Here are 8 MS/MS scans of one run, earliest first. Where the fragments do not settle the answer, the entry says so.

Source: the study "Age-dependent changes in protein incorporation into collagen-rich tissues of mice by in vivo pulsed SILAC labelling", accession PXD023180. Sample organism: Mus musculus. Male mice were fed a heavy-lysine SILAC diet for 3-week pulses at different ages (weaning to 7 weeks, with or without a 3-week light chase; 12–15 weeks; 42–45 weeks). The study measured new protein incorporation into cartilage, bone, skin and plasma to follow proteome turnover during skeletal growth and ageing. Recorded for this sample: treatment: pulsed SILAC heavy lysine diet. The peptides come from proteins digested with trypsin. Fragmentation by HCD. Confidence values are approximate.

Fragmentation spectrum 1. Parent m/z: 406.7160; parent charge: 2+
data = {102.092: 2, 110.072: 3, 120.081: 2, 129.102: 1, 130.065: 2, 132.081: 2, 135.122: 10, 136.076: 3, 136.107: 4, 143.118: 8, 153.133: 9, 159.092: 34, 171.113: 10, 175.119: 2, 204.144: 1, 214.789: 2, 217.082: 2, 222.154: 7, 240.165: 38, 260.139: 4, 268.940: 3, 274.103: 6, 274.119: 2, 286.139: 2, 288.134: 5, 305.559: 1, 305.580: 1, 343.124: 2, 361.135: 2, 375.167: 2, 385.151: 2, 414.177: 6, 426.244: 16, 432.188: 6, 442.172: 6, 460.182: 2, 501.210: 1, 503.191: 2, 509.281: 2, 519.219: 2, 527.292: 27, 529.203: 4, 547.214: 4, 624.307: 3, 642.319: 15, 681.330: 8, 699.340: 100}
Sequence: IGDTWSK(+6), very strong
Annotated peaks: y1-H2O = 135.12 | y1-NH3 = 136.11 | a2 = 143.12 | y1 = 153.13 | Imm-W = 159.09 | b2 = 171.11 | int. DT = 217.08 | y2-H2O = 222.15 | y2 = 240.17 | int. TW-CO = 260.14 | int. GDT = 274.10 | int. WS = 274.12 | b3 = 286.14 | int. TW = 288.13 | int. TWS = 375.17 | y3 = 426.24 | int. GDTW = 460.18 | y4-H2O = 509.28 | y4 = 527.29 | y5-H2O = 624.31 | y5 = 642.32 | y6-H2O = 681.33 | y6 = 699.34

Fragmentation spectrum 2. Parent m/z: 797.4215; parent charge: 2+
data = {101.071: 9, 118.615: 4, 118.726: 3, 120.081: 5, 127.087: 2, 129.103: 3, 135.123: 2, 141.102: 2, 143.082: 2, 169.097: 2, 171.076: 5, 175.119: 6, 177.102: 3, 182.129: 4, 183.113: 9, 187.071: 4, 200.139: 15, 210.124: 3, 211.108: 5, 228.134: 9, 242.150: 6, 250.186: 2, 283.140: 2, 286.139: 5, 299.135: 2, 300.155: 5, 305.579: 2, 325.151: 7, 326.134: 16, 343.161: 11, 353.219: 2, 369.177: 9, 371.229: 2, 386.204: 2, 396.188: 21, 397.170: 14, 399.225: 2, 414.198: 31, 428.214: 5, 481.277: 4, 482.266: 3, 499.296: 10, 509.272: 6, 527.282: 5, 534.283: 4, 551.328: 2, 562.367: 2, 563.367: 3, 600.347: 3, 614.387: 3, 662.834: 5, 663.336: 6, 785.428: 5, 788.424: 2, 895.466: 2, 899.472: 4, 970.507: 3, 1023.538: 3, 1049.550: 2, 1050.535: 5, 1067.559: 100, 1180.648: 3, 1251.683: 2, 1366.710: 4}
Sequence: QVDAIPANGQTPVQR, very strong
Annotated peaks: a1 = 101.07 | int. PA-CO = 141.10 | int. PA = 169.10 | y1 = 175.12 | int. DA = 187.07 | a2 = 200.14 | b2-H2O = 210.12 | b2-NH3 = 211.11 | b2 = 228.13 | int. PAN = 283.14 | int. VDA = 286.14 | int. DAI = 300.16 | b3-H2O = 325.15 | b3-NH3 = 326.13 | b3 = 343.16 | int. AIPA = 353.22 | a4 = 386.20 | b4-H2O = 396.19 | b4-NH3 = 397.17 | int. VDAI = 399.23 | b4 = 414.20 | y4 = 499.30 | b5-H2O = 509.27 | b5 = 527.28 | y10²⁺ = 534.28 | y5 = 600.35 | y7 = 785.43 | y8 = 899.47 | y9 = 970.51 | y10-H2O = 1049.55 | y10-NH3 = 1050.54 | y10 = 1067.56 | y11 = 1180.65 | y12 = 1251.68 | y13 = 1366.71

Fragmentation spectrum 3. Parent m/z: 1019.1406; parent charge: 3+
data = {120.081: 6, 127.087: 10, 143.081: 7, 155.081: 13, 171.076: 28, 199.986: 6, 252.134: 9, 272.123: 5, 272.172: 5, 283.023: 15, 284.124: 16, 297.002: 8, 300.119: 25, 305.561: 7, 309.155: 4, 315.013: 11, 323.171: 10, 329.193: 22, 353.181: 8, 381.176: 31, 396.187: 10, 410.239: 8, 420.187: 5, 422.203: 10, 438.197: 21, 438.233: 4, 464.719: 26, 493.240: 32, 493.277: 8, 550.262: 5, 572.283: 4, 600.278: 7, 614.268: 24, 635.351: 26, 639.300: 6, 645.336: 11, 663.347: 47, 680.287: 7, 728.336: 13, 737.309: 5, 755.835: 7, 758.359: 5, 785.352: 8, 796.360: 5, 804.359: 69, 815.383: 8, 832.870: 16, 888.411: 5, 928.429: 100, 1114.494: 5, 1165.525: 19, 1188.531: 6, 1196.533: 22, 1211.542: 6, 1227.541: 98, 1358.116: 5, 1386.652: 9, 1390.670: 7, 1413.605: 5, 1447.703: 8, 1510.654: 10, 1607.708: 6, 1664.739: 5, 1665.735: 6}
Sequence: no peptide assigned

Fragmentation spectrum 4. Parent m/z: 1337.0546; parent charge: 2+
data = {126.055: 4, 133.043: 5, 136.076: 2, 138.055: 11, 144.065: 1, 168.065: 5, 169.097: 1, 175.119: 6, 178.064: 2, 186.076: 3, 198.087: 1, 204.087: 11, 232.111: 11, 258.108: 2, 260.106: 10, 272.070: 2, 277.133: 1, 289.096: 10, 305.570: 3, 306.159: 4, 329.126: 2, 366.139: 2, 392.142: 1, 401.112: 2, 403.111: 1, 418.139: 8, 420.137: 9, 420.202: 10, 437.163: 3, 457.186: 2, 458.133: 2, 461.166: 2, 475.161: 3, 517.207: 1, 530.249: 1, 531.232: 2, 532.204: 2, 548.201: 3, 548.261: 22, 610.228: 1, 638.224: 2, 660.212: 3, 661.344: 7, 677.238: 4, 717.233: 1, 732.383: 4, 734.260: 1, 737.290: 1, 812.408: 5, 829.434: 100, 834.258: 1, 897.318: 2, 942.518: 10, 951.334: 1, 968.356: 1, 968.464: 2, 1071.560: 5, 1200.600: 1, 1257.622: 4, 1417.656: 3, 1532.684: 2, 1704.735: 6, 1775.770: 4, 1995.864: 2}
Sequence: C(cam)VC(cam)QEGYAGDDC(cam)GEEIPAIQNMR selected as M+1, very strong
Annotated peaks: a1 = 133.04 | Imm-Y = 136.08 | int. PA = 169.10 | y1 = 175.12 | a2 = 232.11 | int. QE = 258.11 | b2 = 260.11 | int. C(cam)Q = 289.10 | y2 = 306.16 | a3 = 392.14 | int. C(cam)QE = 418.14 | b3 = 420.14 | y3 = 420.20 | int. C(cam)QEG = 475.16 | int. VC(cam)QE = 517.21 | y4-H2O = 530.25 | y4-NH3 = 531.23 | b4 = 548.20 | y4 = 548.26 | b5-NH3 = 660.21 | y5 = 661.34 | b5 = 677.24 | b6-NH3 = 717.23 | y6 = 732.38 | b6 = 734.26 | y7-NH3 = 812.41 | y7 = 829.43 | b7 = 897.32 | y8 = 942.52 | b8-NH3 = 951.33 | b8 = 968.36 | y9 = 1071.56 | y10 = 1200.60 | y11 = 1257.62 | y12 = 1417.66 | y13 = 1532.68 | y15 = 1704.74 | y16 = 1775.77 | y18 = 1995.86

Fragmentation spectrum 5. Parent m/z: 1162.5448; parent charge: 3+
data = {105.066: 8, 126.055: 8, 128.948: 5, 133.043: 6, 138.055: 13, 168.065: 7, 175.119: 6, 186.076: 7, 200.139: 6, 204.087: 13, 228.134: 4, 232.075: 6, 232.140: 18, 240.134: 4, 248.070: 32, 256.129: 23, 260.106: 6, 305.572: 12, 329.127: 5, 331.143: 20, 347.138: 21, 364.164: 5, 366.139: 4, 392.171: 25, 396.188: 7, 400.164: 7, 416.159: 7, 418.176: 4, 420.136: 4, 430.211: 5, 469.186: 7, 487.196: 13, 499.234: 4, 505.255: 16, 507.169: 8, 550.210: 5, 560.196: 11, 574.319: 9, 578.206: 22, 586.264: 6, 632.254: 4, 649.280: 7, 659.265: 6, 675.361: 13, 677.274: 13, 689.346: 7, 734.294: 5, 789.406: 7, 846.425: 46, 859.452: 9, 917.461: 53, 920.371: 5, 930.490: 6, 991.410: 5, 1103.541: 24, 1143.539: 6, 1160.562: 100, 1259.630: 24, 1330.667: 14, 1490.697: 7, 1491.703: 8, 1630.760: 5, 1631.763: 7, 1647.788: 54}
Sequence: WMEWQPEEQAWHSYINFELRYKEVER selected as M+2, very weak; else ALESGDMTTVWKQLSSSVTGLTN(deam)IEEENC(cam)QR selected as M+1, very weak; else ALESGDMTTVWKQLSSSVTGLTNIEEEN(deam)C(cam)QR selected as M+1, very weak; else ALESGDMTTVWKQ(deam)LSSSVTGLTNIEEENC(cam)QR selected as M+1, very weak
Annotated peaks under the best match: y1 = 175.12

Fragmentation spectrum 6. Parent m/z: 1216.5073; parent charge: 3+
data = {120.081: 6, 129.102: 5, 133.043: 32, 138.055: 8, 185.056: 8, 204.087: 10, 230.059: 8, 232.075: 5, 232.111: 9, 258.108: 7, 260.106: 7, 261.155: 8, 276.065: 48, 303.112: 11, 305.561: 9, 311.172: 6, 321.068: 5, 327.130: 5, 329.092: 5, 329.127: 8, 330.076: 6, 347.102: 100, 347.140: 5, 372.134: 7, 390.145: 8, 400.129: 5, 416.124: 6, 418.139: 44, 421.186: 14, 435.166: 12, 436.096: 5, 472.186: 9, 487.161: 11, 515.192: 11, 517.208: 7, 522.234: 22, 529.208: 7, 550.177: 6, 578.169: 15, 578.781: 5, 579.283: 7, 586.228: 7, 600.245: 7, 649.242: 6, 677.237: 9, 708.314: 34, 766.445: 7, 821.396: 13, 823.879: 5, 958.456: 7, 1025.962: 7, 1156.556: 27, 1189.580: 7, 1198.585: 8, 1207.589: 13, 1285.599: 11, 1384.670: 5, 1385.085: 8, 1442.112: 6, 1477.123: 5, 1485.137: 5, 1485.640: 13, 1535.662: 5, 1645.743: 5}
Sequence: C(cam)DAAC(cam)VSLGNC(cam)C(cam)LDFQETC(cam)VEPTHIWTC(cam)NK selected as M+2, strong
Annotated peaks: Imm-F = 120.08 | y1-H2O = 129.10 | a1 = 133.04 | int. AC(cam) = 232.08 | int. C(cam)V-CO = 232.11 | int. QE = 258.11 | int. C(cam)V = 260.11 | y2 = 261.16 | b2 = 276.07 | int. AAC(cam) = 303.11 | int. C(cam)C(cam) = 321.07 | b3-H2O = 329.09 | int. C(cam)VS-H2O = 329.13 | b3 = 347.10 | int. C(cam)VS = 347.14 | a4 = 390.15 | b4-H2O = 400.13 | b4 = 418.14 | y3 = 421.19 | y4 = 522.23 | a5 = 550.18 | b5 = 578.17 | y9²⁺ = 578.78 | y9²⁺ isotope = 579.28 | a6 = 649.24 | b6 = 677.24 | y5 = 708.31 | y6 = 821.40 | y7 = 958.46 | y9 = 1156.56 | y10 = 1285.60 | y11 = 1384.67 | y22²⁺ = 1385.09 | y24²⁺ = 1485.14 | y24²⁺ isotope = 1485.64 | y13 = 1645.74

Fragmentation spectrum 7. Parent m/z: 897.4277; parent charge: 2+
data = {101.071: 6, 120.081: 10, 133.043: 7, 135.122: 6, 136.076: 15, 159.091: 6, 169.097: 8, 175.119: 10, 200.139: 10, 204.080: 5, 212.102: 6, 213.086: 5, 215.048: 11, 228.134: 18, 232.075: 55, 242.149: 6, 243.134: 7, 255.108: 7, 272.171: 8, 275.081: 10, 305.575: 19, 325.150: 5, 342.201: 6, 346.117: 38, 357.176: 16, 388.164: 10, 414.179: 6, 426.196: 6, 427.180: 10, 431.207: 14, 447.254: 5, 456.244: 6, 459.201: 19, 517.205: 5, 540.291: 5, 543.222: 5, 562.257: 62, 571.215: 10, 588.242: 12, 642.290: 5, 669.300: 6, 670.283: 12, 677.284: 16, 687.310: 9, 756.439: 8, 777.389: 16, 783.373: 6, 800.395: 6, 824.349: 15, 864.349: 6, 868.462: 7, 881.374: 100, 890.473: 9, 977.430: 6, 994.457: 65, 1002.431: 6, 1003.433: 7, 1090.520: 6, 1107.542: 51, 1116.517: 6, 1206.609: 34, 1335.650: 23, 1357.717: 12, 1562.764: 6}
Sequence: AC(cam)NLEVILGFDGSRDQ, very strong
Annotated peaks: Imm-Q = 101.07 | Imm-F = 120.08 | Imm-C(cam) = 133.04 | int. NL-CO = 200.14 | a2 = 204.08 | int. NL = 228.13 | b2 = 232.08 | int. LE = 243.13 | int. C(cam)N = 275.08 | int. LEV = 342.20 | b3 = 346.12 | int. NLE = 357.18 | int. C(cam)NL = 388.16 | a4 = 431.21 | int. NLEV = 456.24 | b4 = 459.20 | int. C(cam)NLE = 517.21 | y5 = 562.26 | b5-NH3 = 571.22 | b5 = 588.24 | b6-H2O = 669.30 | b6-NH3 = 670.28 | y6 = 677.28 | b6 = 687.31 | b7-NH3 = 783.37 | b7 = 800.40 | y7 = 824.35 | y8-NH3 = 864.35 | y8 = 881.37 | y9-NH3 = 977.43 | y9 = 994.46 | y10-NH3 = 1090.52 | y10 = 1107.54 | y11 = 1206.61 | y12 = 1335.65

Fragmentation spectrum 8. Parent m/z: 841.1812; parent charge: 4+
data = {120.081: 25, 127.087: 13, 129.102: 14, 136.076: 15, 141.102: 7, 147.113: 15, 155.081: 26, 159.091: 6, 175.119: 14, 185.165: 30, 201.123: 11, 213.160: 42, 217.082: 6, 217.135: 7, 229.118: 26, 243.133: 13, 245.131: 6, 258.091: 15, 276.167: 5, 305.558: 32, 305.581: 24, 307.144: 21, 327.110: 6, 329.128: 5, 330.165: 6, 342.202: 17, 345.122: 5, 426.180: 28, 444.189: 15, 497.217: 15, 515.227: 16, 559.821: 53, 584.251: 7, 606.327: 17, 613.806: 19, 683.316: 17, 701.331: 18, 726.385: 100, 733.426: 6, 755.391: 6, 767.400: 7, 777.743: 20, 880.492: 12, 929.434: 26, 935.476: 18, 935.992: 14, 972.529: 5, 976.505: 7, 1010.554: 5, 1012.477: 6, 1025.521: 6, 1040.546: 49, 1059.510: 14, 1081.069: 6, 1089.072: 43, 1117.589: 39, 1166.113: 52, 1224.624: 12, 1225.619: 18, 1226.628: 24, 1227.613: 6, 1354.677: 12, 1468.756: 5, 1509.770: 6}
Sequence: APC(cam)SVSVLDTPGPPINFVFEDIRKDSVLC(cam)K selected as M+1, strong
Annotated peaks: Imm-F = 120.08 | int. PG-CO = 127.09 | y1-H2O = 129.10 | a2 = 141.10 | y1 = 147.11 | int. PG = 155.08 | int. VL-CO = 185.17 | int. LD-CO = 201.12 | int. VL = 213.16 | int. DT = 217.08 | int. LD = 229.12 | int. PC(cam) = 258.09 | y2 = 307.14 | int. PC(cam)S-H2O = 327.11 | b3 = 329.13 | int. LDT = 330.17 | int. PC(cam)S = 345.12 | int. PC(cam)SV = 444.19 | b5-H2O = 497.22 | b5 = 515.23 | y9²⁺ = 559.82 | b6-H2O = 584.25 | y5 = 606.33 | b7-H2O = 683.32 | b7 = 701.33 | y18³⁺ = 726.39 | y12²⁺ = 755.39 | y20³⁺ = 777.74 | b9 = 929.43 | y15²⁺ = 935.48 | b10-H2O = 1012.48 | y17²⁺ = 1040.55 | y18²⁺ = 1089.07 | y19²⁺ = 1117.59 | y20²⁺ = 1166.11 | y12 = 1509.77